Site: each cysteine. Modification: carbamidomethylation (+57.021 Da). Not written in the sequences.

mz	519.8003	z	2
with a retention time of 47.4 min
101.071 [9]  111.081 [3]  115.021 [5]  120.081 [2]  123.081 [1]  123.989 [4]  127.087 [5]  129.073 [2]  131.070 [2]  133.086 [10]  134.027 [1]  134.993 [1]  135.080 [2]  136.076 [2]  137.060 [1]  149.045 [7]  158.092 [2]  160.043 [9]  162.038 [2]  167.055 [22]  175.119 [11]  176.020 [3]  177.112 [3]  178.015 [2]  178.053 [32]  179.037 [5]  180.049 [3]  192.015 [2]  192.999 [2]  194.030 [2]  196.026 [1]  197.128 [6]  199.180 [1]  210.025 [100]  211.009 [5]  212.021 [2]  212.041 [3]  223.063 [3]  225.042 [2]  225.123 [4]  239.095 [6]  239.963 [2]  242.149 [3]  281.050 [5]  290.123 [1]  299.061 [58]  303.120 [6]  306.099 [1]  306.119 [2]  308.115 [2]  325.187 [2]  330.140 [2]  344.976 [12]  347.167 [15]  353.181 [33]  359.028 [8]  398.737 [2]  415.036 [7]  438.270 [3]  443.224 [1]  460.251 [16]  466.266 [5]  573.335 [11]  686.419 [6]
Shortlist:
1. (pyro)-QLQLLIGDR, probability 99%
Formula: C46H79N13O14 | Precursor mass error: -0.9 ppm | Bonds covered: 6 of 8 | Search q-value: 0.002 | Measured neutral mass: 1037.586 Da | Order not shown by the fragments: Q1-L2, G7-D8
Peak annotations:
| m/z | ion |
|---|---|
| 175.119 | y1 +R |
| 347.167 | y3 +GD |
| 460.251 | y4 +I |
| 573.335 | y5 +L |
| 686.419 | y6 +L |
| 225.123 | b2 +(pyro)-QL |
| 353.181 | b3 +Q |
| 466.266 | b4 +L |
| 158.092 | y1-NH3 |
| 330.140 | y3-NH3 |
| 443.224 | y4-NH3 |
| 398.737 | y7-H2O 2+ |
| 197.128 | a2 |
| 325.187 | a3 |
| 438.270 | a4 |
| 101.071 | imm. Q |

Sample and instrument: Taxonomy: Macrostomum lignano. Recorded for this sample: strain: DV1; material: adhesive footprints. Proteolytic enzyme: trypsin. The instrument was Q Exactive, and the fragmentation method was HCD.